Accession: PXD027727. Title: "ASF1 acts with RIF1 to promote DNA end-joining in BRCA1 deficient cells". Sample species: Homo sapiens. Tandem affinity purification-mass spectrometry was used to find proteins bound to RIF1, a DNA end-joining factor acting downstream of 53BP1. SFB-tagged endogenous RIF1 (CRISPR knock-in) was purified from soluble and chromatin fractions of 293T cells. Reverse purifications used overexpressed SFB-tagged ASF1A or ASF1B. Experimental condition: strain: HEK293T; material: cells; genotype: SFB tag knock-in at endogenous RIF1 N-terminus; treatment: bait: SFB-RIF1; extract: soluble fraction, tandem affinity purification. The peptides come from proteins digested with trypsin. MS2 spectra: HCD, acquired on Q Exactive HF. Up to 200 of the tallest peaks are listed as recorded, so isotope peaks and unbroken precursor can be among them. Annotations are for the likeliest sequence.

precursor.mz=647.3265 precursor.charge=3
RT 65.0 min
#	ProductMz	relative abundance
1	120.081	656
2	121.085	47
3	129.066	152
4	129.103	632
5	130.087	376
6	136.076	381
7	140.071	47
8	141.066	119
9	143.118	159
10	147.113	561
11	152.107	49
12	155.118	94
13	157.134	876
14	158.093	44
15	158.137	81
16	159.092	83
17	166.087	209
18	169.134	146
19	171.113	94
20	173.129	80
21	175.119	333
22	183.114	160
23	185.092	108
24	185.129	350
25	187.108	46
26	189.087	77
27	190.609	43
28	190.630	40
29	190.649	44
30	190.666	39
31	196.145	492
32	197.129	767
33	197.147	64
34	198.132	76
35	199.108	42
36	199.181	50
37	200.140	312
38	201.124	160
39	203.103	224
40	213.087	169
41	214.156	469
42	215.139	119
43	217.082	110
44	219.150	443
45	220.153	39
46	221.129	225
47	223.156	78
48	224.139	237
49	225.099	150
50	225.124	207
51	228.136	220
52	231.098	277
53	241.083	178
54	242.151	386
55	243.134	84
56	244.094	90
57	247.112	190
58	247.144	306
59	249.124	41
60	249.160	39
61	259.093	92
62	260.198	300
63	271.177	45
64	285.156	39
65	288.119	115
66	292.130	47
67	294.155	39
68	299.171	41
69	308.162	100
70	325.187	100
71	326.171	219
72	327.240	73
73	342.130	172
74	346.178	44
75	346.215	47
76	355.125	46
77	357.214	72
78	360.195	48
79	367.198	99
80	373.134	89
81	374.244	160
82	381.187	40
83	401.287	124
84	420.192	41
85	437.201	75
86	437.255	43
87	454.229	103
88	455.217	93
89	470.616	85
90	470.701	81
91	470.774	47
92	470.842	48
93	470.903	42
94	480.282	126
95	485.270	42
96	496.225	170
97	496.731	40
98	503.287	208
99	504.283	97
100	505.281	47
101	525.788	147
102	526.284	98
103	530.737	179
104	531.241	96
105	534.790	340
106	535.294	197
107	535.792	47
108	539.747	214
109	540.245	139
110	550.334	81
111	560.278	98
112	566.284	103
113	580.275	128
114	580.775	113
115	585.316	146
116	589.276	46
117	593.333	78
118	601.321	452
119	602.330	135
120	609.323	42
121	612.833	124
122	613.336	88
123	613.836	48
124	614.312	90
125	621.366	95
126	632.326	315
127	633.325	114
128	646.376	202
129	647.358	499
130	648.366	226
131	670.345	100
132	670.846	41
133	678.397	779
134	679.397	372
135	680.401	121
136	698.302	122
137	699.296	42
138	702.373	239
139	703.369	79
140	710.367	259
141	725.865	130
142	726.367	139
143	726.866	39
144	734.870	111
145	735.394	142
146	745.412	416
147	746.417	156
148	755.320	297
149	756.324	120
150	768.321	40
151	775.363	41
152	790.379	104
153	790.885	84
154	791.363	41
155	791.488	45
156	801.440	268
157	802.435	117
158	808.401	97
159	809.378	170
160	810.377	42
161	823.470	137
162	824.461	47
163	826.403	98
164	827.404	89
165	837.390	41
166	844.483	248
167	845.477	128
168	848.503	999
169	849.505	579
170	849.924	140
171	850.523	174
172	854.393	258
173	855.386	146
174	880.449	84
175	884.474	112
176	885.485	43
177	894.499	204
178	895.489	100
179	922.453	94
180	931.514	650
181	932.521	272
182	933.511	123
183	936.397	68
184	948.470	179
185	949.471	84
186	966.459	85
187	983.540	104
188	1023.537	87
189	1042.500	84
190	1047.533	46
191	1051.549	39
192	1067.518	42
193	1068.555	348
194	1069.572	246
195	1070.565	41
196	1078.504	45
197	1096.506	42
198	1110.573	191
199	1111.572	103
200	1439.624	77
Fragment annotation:
ion	m/z
y1	147.113
y2	260.198
y3	374.244
y4	503.287
y5	632.326
y6	745.412
y7	844.483
y8	931.514
y9^2	534.790
y11^2	612.833
y12^2	670.345
y13^2	734.870
y15^2	849.924
b2	242.151
b10	1096.506
y1-18	129.103
y1-17	130.087
y3-17	357.214
y4-18	485.270
y5-18	614.312
y9-17	1051.549
y9-18^2	525.788
y13-18^2	725.865
y14-18^2	790.379
b2-18	224.139
b2-17	225.124
b3-18	325.187
b3-17	326.171
b4-18	454.229
b4-17	455.217
b6-18	698.302
b7-18	755.320
b8-18	854.393
b8-17	855.386
b9-18^2	496.225
b10-18^2	539.747
b11-18^2	589.276
b14-17^2	775.363
a2	214.156
internal GVH	294.155
internal EEN-18	355.125
internal EEN	373.134
internal GVHS	381.187
internal HSVI	437.255
b9-18^2+i	496.731
y9-18^2+i	526.284
y9^2+i	535.294
y9^2+2i	535.792
b10-18^2+i	540.245
y11^2+i	613.336
y11^2+2i	613.836
y5+i	633.325
y12^2+i	670.846
y13-18^2+i	726.367
y13-18^2+2i	726.866
y6+i	746.417
b7-18+i	756.324
y14-18^2+i	790.885
y8+i	932.521
Top hit: QLTEEDGVHSVIEENIK
Probability correct: 0.99
Modified residues: none
Chemical formula: C82H134N22O32
Mass error: +2.2 ppm
Explained intensity: 32%
From protein: Acetyl-CoA carboxylase 1 (ACACA, Q13085)
Position in protein: 2277-2293
Taxon: Homo sapiens
Order taken from the database: Q1-L2, T3-E4, G7-V8